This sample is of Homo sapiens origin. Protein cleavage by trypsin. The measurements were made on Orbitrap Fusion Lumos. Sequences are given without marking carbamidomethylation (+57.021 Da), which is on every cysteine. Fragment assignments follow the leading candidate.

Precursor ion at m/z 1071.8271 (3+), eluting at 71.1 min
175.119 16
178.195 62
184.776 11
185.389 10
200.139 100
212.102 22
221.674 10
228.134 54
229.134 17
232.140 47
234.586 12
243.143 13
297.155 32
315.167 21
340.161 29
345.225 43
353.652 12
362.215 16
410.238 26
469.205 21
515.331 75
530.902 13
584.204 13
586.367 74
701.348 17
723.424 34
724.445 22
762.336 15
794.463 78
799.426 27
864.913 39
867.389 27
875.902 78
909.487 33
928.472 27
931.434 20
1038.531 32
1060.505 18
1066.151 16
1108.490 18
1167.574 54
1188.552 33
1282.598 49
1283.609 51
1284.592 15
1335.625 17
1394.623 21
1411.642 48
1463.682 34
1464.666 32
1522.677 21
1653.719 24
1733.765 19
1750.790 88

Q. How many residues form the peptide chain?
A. The peptide is 28 residues long.

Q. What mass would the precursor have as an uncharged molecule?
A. The m/z less the proton mass (1.00728), all multiplied by 3, is 3212.459 Da.

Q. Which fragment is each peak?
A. [(175.119, "y1"), (232.140, "y2"), (345.225, "y3"), (515.331, "y5"), (586.367, "y6"), (723.424, "y7"), (362.215, "y7^2"), (794.463, "y8"), (909.487, "y9"), (1038.531, "y10"), (1167.574, "y11"), (1282.598, "y12"), (1411.642, "y13"), (1750.790, "y16"), (875.902, "y16^2"), (228.134, "b2"), (315.167, "b3"), (799.426, "b7"), (928.472, "b8"), (1188.552, "b10"), (1335.625, "b11"), (1463.682, "b12"), (1394.623, "y13-NH3"), (1522.677, "y14-NH3"), (1733.765, "y16-NH3"), (867.389, "y16-NH3^2"), (297.155, "b3-H2O"), (410.238, "b4-H2O"), (200.139, "a2"), (1066.151, "parent-NH3^3"), (212.102, "internal-PN"), (243.143, "internal-NK"), (340.161, "internal-QPN"), (469.205, "internal-PNQE"), (1283.609, "y12+i")]

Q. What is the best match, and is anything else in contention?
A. NISLNKEEMEFQPNQEDEEDAHAGIIGR - secure

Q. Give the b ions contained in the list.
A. b2, b3, b7, b8, b10, b11 and b12.

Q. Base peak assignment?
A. mz=200.139; ion=a2; description=the first 2 residues (NI), charge 1+, minus CO

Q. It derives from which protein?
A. Bestrophin-1 (BEST1, O76090), residues 365 to 392.